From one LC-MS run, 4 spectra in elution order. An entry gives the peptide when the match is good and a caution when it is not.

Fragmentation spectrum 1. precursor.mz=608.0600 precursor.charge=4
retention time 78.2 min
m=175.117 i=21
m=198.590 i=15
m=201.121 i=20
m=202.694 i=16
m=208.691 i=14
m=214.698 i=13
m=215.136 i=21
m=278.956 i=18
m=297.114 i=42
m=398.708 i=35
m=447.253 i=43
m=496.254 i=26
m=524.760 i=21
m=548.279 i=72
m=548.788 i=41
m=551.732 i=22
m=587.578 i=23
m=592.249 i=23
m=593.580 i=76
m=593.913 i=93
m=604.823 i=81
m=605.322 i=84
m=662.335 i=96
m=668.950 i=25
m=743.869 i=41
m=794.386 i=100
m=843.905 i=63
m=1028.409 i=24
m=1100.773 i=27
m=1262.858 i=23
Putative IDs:
- EGQIQSVVTYDLALDSGRPHSR at M+1, highly likely, 85%
PTMs: none
Species: Homo sapiens
Observed mass: 2428.211 Da (M+1 peak)
Annotated peaks:
- y14²⁺, 794.39
- y12²⁺, 662.34
- y11²⁺ isotope, 605.32
- y11²⁺, 604.82
- y10²⁺, 548.28
- b3-H2O, 297.11
- y13²⁺, 743.87
- y7²⁺, 398.71
- y4, 496.25
- y1, 175.12
- internal VT, 201.12

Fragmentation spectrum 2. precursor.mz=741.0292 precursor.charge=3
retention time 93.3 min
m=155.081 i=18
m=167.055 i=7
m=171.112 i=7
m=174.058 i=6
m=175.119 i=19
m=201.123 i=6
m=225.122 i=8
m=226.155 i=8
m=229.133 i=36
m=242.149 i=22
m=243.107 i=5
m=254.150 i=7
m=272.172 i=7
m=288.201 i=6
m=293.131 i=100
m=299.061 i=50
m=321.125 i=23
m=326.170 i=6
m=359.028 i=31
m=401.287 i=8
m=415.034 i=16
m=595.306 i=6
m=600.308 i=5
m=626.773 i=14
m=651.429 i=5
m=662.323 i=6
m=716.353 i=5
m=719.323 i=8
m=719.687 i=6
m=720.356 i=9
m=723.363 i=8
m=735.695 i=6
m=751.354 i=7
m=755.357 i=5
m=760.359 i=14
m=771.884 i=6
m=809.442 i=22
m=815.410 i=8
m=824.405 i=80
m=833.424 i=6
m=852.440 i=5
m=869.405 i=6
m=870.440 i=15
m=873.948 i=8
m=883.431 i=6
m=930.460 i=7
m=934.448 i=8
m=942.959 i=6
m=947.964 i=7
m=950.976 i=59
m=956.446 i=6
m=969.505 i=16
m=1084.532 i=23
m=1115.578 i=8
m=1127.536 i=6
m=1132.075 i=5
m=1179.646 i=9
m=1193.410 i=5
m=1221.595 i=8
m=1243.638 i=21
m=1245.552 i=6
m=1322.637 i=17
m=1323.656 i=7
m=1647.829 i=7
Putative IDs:
- [Acetyl]-MFPGVPLDTHDVFQYREK, almost certain, 99%
PTMs: acetylation on the N-terminus
Precursor mass error: -0.7 ppm
Species: Homo sapiens
Observed mass: 2220.066 Da
Annotated peaks:
- a2, 293.13
- y13²⁺, 824.41
- y16²⁺, 950.98
- y8, 1084.53
- b2, 321.13
- internal PG, 155.08
- y10, 1322.64
- y7, 969.51
- y6, 870.44
- b11²⁺, 626.77
- y14²⁺, 873.95
- y9, 1221.60
- y13-H2O²⁺, 815.41
- y5, 723.36
- y13, 1647.83
- internal PGV, 254.15
- internal PLD, 326.17
- y4, 595.31
- b1, 174.06
- y6-H2O, 852.44

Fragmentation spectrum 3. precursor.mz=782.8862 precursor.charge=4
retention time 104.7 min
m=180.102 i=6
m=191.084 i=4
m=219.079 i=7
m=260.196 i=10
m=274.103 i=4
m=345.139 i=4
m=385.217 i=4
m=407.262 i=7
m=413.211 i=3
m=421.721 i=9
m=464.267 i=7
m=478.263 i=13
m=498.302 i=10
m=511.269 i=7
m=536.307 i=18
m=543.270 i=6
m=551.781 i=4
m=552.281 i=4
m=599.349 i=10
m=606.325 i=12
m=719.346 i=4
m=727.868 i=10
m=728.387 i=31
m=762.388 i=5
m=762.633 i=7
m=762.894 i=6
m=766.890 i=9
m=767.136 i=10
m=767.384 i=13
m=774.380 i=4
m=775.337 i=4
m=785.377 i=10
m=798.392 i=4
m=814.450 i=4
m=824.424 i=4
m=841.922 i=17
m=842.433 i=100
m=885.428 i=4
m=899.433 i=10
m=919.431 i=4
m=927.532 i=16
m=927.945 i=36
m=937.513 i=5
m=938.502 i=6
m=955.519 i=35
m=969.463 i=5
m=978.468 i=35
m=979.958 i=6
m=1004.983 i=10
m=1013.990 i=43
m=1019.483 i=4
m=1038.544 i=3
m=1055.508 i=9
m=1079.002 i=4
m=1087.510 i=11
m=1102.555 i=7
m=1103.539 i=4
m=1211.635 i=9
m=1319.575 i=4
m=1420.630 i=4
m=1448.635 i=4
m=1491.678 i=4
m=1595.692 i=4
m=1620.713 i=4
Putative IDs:
- VREITENLM[Oxidation]ATGDLDQDGRISFDEFIK, almost certain, 99%
PTMs: oxidation on M9
Precursor mass error: +0.8 ppm
Species: Homo sapiens
Observed mass: 3127.516 Da
Annotated peaks:
- b7, 842.43
- y18²⁺, 1013.99
- y16²⁺, 927.95
- b8, 955.52
- y17²⁺, 978.47
- b6, 728.39
- y4, 536.31
- y14²⁺, 841.92
- b8²⁺, 478.26
- y10²⁺, 606.33
- y19²⁺, 1087.51
- y18-H2O²⁺, 1004.98
- b4, 498.30
- y15²⁺, 899.43
- b5, 599.35
- y12²⁺, 727.87
- y2, 260.20
- y13²⁺, 785.38
- y10, 1211.64
- y19-CH4SO²⁺, 1055.51
- b7²⁺, 421.72
- y3, 407.26
- b9, 1102.56
- internal M[Oxidation]A, 219.08
- b8-NH3, 938.50
- b9-NH3²⁺, 543.27
- b8-H2O, 937.51
- y17-H2O²⁺, 969.46
- y7, 885.43
- b7-H2O, 824.42
- b9²⁺ isotope, 552.28
- internal TEN, 345.14
- internal M[Oxidation]A-CO, 191.08
- b9²⁺, 551.78
- y19-NH3²⁺, 1079.00
- b3, 385.22
- y6, 798.39
- y16-NH3²⁺, 919.43
- internal TGD, 274.10
- y12-NH3²⁺, 719.35
- b7-NH3²⁺, 413.21

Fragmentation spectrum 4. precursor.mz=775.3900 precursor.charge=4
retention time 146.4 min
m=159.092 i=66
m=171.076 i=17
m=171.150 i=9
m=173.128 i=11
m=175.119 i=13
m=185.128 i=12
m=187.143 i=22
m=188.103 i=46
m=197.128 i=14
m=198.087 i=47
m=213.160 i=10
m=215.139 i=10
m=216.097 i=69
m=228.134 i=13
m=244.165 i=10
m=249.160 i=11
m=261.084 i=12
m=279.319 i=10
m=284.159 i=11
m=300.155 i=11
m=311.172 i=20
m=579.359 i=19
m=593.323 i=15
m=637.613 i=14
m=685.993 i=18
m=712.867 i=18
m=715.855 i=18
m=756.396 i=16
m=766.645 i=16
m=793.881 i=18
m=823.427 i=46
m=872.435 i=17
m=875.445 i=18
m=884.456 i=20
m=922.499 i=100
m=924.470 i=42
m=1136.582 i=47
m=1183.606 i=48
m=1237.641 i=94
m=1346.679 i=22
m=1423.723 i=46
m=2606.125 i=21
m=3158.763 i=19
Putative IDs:
- NTIALDFHLSQSALYWTDVVEDKIYR at M+1, about even, 55%
- NTIALDFHLSQ[Deamidated]SALYWTDVVEDKIYR, less likely, 35%
Species: Homo sapiens
Observed mass: 3097.531 Da (M+1 peak)
Annotated peaks, taking the likeliest candidate:
- y7, 922.50
- y10, 1237.64
- b2, 216.10
- Imm-W, 159.09
- b2-H2O, 198.09
- y9, 1136.58
- y11, 1423.72
- y6, 823.43
- a2, 188.10
- internal TI-CO, 187.14
- b3-H2O, 311.17
- y4, 579.36
- y12²⁺, 793.88
- b14²⁺, 756.40
- internal TI-H2O, 197.13
- y1, 175.12
- internal IA, 185.13
- internal ALD, 300.16
- internal TI, 215.14

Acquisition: Derived from Homo sapiens. The study asks how vaccine adjuvants change the proteins secreted by human monocytes, and whether this response differs between donor groups. Monocytes were incubated with vehicle, Alum, MPLA (a TLR4 agonist) or R848 (a TLR7/8 agonist). The culture supernatants were then profiled by label-free LC-MS proteomics. Sample conditions: material: monocyte culture supernatant (secretome); method: SDS-PAGE in-gel digest, nanoLC-MS/MS Q Exactive HCD, label-free. Proteins were proteolysed with trypsin. The fragments were produced by HCD.